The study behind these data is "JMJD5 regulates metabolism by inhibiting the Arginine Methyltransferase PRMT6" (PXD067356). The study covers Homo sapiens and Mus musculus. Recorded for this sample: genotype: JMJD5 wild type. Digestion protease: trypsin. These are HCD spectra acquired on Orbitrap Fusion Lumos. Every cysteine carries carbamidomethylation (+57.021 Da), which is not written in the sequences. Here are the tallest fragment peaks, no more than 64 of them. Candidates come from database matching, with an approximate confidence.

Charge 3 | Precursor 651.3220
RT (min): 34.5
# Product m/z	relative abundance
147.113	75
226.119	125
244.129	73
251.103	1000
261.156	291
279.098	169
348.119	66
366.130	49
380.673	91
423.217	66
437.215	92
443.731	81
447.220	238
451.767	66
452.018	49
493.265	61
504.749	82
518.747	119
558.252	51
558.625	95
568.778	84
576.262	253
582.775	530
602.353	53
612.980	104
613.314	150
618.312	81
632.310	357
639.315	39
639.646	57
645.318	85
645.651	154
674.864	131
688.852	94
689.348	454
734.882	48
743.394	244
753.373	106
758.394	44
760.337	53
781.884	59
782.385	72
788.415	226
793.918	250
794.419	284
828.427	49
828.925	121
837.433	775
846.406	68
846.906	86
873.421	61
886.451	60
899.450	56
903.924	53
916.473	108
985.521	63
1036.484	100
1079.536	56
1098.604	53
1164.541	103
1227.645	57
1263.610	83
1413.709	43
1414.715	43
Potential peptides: {"DYSTHRLYQVLEGENK": "almost certain, 99%"}
Modifications: none
Molecular formula: C85H130N24O29
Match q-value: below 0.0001
From protein: HAUS augmin-like complex subunit 3 (HAUS3, Q68CZ6)
Position in protein: 445-460
Precursor neutral mass: 1950.944 Da
Order not fixed by the main ion series: none
What each peak is: y1+ at 147.113, y2+ at 261.156, y4+ at 447.220, y5+ at 576.262, y6+ at 689.348, y7+ at 788.415, y8+ at 916.473, y9+ at 1079.536, y11++ at 674.864, y12++ at 743.394, y13++ at 793.918, y14++ at 837.433, y14+++ at 558.625, y15+++ at 612.980, b2+ at 279.098, b3+ at 366.130, b6+ at 760.337, b6++ at 380.673, b7+ at 873.421, b7++ at 437.215, b8+ at 1036.484, b8++ at 518.747, b9+ at 1164.541, b9++ at 582.775, b10+ at 1263.610, b10++ at 632.310, b11++ at 688.852, b12++ at 753.373, b13++ at 781.884, b14++ at 846.406, y2-NH3+ at 244.129, y5-H2O+ at 558.252, y8-NH3+ at 899.450, y12-NH3++ at 734.882, y14-H2O++ at 828.427, y14-NH3++ at 828.925, b3-H2O+ at 348.119, a2+ at 251.103, precursor-H2O+++ at 645.318, precursor-NH3+++ at 645.651, y15+++ iso1 at 613.314, b13++ iso1 at 782.385, y13++ iso1 at 794.419, b14++ iso1 at 846.906